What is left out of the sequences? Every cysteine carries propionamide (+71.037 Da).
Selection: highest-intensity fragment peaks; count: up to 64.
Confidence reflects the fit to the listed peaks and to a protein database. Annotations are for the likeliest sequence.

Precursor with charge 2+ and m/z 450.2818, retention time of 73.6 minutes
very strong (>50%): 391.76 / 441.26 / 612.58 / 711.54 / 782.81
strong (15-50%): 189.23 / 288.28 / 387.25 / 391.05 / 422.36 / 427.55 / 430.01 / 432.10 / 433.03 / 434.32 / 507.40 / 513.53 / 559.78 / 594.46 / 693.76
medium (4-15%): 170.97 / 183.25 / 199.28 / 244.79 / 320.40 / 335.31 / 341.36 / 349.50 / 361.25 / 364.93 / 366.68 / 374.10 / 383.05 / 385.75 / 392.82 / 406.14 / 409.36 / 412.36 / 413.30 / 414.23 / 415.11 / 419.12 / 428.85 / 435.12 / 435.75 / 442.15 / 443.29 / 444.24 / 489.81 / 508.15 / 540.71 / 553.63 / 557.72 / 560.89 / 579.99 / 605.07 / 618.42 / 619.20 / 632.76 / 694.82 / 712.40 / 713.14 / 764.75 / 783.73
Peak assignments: 189.23 y2, 288.28 y3, 387.25 y4, 341.36 b3, 412.36 b4, 513.53 b5, 612.58 b6, 711.54 b7, 782.81 b8, 594.46 b6-H2O, 441.26 parent-H2O 2+, 712.40 b7 13C, 783.73 b8 13C
Proposed sequence: VLQATVVAV (99%)
Modified residues: none
Elemental formula: C41H74N10O12
Backbone bonds with an ion: 6 of 8
From protein: 10 kDa heat shock protein, mitochondrial (HSPE1, P61604)
Position in protein: 41-49
Taxon: Homo sapiens
Observed mass: 898.549 Da

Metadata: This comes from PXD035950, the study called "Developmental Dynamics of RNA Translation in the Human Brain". The sample was obtained from Homo sapiens. Sample details: material: neurons. Protease for the digest: trypsin. How were the spectra acquired? On LTQ Orbitrap Velos, using CID. The fragment scans are low resolution (about ±0.5 m/z).